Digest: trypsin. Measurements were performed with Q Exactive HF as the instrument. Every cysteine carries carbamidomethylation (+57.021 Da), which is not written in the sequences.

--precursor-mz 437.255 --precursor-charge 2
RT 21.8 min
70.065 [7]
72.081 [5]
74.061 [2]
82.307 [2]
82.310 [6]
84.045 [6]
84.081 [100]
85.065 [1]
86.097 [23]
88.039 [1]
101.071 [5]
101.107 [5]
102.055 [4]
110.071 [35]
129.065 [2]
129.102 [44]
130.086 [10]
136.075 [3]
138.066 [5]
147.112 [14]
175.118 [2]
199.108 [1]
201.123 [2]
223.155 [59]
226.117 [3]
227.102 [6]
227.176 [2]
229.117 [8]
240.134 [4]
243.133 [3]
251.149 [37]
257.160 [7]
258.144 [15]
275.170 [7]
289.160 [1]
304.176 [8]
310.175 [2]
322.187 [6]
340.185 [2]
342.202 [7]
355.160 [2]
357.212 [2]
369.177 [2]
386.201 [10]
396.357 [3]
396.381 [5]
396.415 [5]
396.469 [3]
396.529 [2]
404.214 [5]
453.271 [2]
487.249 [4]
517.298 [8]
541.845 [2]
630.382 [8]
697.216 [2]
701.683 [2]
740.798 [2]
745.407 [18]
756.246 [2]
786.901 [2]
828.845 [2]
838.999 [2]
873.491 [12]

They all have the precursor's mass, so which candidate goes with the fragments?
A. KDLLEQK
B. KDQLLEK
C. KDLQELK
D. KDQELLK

A = KDLLEQK.

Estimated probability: 0.99
What each peak is:
84.045 Imm-E-H2O
84.081 Imm-K-NH3
86.097 Imm-L/I
88.039 Imm-D
101.071 Imm-Q
101.107 a1
102.055 Imm-E
129.102 y1-H2O
130.086 y1-NH3
147.112 y1
226.117 b2-H2O
227.102 b2-NH3
257.160 y2-H2O
258.144 y2-NH3
275.170 y2
340.185 b3-NH3
342.202 internal DLL
357.212 b3
386.201 y3-H2O
404.214 y3
453.271 b4-NH3
517.298 y4
630.382 y5
745.407 y6